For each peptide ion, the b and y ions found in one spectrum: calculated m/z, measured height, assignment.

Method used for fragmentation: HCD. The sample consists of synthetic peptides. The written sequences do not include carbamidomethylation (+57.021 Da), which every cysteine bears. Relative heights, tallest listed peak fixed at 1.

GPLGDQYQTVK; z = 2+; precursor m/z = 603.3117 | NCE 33
1059.510/0.002 <b10>
1051.542/0.264 <y9>
960.442/0.008 <b9>
938.458/0.682 <y8>
881.436/0.122 <y7>
859.394/0.015 <b8>
766.409/0.126 <y6>
731.336/0.016 <b7>
638.351/0.120 <y5>
574.801/0.144 <y10(2+)>
568.273/0.018 <b6>
526.275/0.016 <y9(2+)>
475.287/0.095 <y4>
441.222/0.007 <y7(2+)>
440.214/0.041 <b5>
347.229/0.162 <y3>
325.187/0.057 <b4>
268.166/0.134 <b3>
246.181/0.071 <y2>
155.081/1.000 <b2>
147.113/0.163 <y1>

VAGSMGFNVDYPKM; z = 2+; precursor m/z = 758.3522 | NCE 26
1416.629/0.114 <y13>
1345.592/0.613 <y12>
1201.538/0.411 <y10>
1141.498/0.085 <b11>
1070.498/0.979 <y9>
1013.476/0.261 <y8>
978.435/0.094 <b10>
866.408/0.287 <y7>
863.408/0.041 <b9>
764.340/0.082 <b8>
752.365/0.159 <y6>
708.818/0.080 <y13(2+)>
673.299/0.054 <y12(2+)>
653.296/0.311 <y5>
601.273/0.084 <y10(2+)>
538.269/0.379 <y4>
503.228/0.025 <b6>
446.207/0.077 <b5>
375.206/1.000 <y3>
315.166/0.167 <b4>
278.153/0.184 <y2>
228.134/0.196 <b3>
171.113/0.492 <b2>
150.058/0.011 <y1>

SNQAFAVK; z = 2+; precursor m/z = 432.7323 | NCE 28
777.425/0.084 <y7>
663.382/1.000 <y6>
535.324/0.756 <y5>
464.287/0.730 <y4>
401.178/0.084 <b4>
389.216/0.082 <y7(2+)>
330.141/0.094 <b3>
317.218/0.455 <y3>
246.181/0.447 <y2>
202.082/0.544 <b2>
147.113/0.891 <y1>

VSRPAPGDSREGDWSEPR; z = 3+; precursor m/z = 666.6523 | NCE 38
975.417/0.069 <y8>
863.893/0.143 <b16(2+)>
846.374/0.091 <y7>
828.374/0.206 <y15(2+)>
780.400/0.565 <b8>
779.848/0.048 <y14(2+)>
755.855/0.037 <b14(2+)>
744.329/0.140 <y13(2+)>
674.326/0.277 <y5>
667.292/0.041 <y11(2+)>
662.816/0.430 <b13(2+)>
609.779/0.632 <y10(2+)>
511.299/0.083 <b5>
488.246/0.061 <y4>
343.209/0.212 <b3>
272.172/1.000 <y2>
187.108/0.042 <b2>
175.119/0.258 <y1>

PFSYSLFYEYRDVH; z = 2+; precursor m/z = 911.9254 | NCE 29
1725.791/0.084 <y13>
1667.774/0.215 <b13>
1578.722/0.543 <y12>
1568.706/0.300 <b12>
1491.690/0.285 <y11>
1453.679/0.021 <b11>
1328.627/0.692 <y10>
1241.595/0.471 <y9>
1134.514/0.029 <b9>
1128.511/1.000 <y8>
981.442/0.776 <y7>
863.399/0.149 <y13(2+)>
842.408/0.071 <b7>
834.391/0.029 <b13(2+)>
818.379/0.328 <y6>
789.865/0.240 <y12(2+)>
784.856/0.099 <b12(2+)>
746.349/0.061 <y11(2+)>
695.340/0.079 <b6>
689.337/0.364 <y5>
664.817/0.035 <y10(2+)>
621.301/0.029 <y9(2+)>
582.256/0.148 <b5>
564.759/0.036 <y8(2+)>
526.273/0.107 <y4>
495.224/0.124 <b4>
491.225/0.019 <y7(2+)>
370.172/0.060 <y3>
332.160/0.693 <b3>
255.145/0.250 <y2>
245.128/0.564 <b2>
156.077/0.843 <y1>

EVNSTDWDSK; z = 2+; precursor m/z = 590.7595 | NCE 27
1051.469/0.016 <y9>
952.401/1.000 <y8>
947.374/0.005 <b8>
838.358/0.591 <y7>
832.347/0.003 <b7>
751.326/0.612 <y6>
650.278/0.590 <y5>
646.268/0.011 <b6>
535.251/0.398 <y4>
531.241/0.014 <b5>
526.238/0.028 <y9(2+)>
476.704/0.107 <y8(2+)>
430.193/0.024 <b4>
419.682/0.022 <y7(2+)>
376.167/0.013 <y6(2+)>
349.172/0.348 <y3>
343.161/0.075 <b3>
325.643/0.002 <y5(2+)>
234.145/0.528 <y2>
229.118/0.424 <b2>
147.113/0.085 <y1>

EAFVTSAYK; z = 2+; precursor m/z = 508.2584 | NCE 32
886.467/0.029 <y8>
815.430/0.254 <y7>
668.361/0.403 <y6>
569.293/1.000 <y5>
468.245/0.285 <y4>
447.224/0.003 <b4>
408.219/0.021 <y7(2+)>
381.213/0.100 <y3>
348.155/0.039 <b3>
334.684/0.010 <y6(2+)>
310.176/0.274 <y2>
285.150/0.004 <y5(2+)>
201.087/0.160 <b2>
147.113/0.109 <y1>

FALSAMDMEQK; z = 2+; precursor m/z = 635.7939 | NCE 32
1123.512/0.106 <y10>
1052.475/0.409 <y9>
939.391/0.890 <y8>
852.359/0.438 <y7>
781.322/0.346 <y6>
736.333/0.003 <b7>
650.281/0.235 <y5>
535.254/0.247 <y4>
526.741/0.010 <y9(2+)>
490.266/0.011 <b5>
470.199/0.005 <y8(2+)>
426.683/0.005 <y7(2+)>
419.229/0.035 <b4>
404.214/0.093 <y3>
391.165/0.009 <y6(2+)>
332.197/0.095 <b3>
275.171/0.189 <y2>
219.113/1.000 <b2>
147.113/0.079 <y1>

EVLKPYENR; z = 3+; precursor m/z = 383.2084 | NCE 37
806.416/0.012 <y6>
678.321/1.000 <y5>
581.268/0.377 <y4>
418.204/0.223 <y3>
403.711/0.032 <y6(2+)>
339.664/0.137 <y5(2+)>
289.162/0.389 <y2>
175.119/0.178 <y1>

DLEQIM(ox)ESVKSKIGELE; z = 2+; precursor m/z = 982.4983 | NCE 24
1365.693/0.208 <y12>
1276.609/0.116 <b11>
1218.658/0.256 <y11>
1089.615/0.238 <y10>
1002.583/0.139 <y9>
962.414/0.114 <b8>
924.985/0.436 <y16(2+)>
908.972/1.000 <b16(2+)>
903.515/0.389 <y8>
875.382/0.149 <b7>
868.443/0.328 <y15(2+)>
852.430/0.905 <b15(2+)>
803.921/0.563 <y14(2+)>
787.908/0.102 <b14(2+)>
775.420/0.364 <y7>
759.398/0.616 <b13(2+)>
746.339/0.180 <b6>
739.892/0.186 <y13(2+)>
702.856/0.086 <b12(2+)>
688.388/0.235 <y6>
683.350/0.091 <y12(2+)>
599.304/0.339 <b5>
560.293/0.260 <y5>
486.219/0.470 <b4>
447.209/0.162 <y4>
358.161/0.206 <b3>
261.145/0.247 <y2>
229.118/0.085 <b2>
148.060/0.125 <y1>

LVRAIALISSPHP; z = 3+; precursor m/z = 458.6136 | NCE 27
1024.651/0.003 <b10>
937.619/0.003 <b9>
850.587/0.036 <b8>
821.452/0.017 <y8>
750.414/0.053 <y7>
737.503/1.000 <b7>
637.330/0.373 <y6>
630.875/0.018 <y12(2+)>
629.885/0.005 <b12(2+)>
624.419/0.776 <b6>
581.341/0.018 <y11(2+)>
553.382/0.119 <b5>
524.246/0.954 <y5>
469.313/0.013 <b9(2+)>
440.298/0.041 <b4>
437.214/0.121 <y4>
425.797/0.008 <b8(2+)>
375.711/0.012 <y7(2+)>
369.261/0.068 <b3>
369.255/0.068 <b7(2+)>
350.182/0.239 <y3>
319.169/0.079 <y6(2+)>
312.713/0.061 <b6(2+)>
277.195/0.018 <b5(2+)>
262.627/0.016 <y5(2+)>
253.130/0.115 <y2>
220.653/0.005 <b4(2+)>
219.111/0.005 <y4(2+)>
213.160/0.008 <b2>
116.071/0.026 <y1>

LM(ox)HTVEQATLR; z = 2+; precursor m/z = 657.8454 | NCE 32
1054.564/0.603 <y9>
917.505/0.954 <y8>
816.457/0.676 <y7>
727.344/0.016 <b6>
717.389/0.493 <y6>
601.303/0.195 <y10(2+)>
598.302/0.025 <b5>
588.346/0.219 <y5>
527.786/1.000 <y9(2+)>
499.233/0.067 <b4>
460.288/0.088 <y4>
398.186/0.120 <b3>
389.251/0.055 <y3>
288.203/0.028 <y2>
261.127/0.097 <b2>
175.119/0.130 <y1>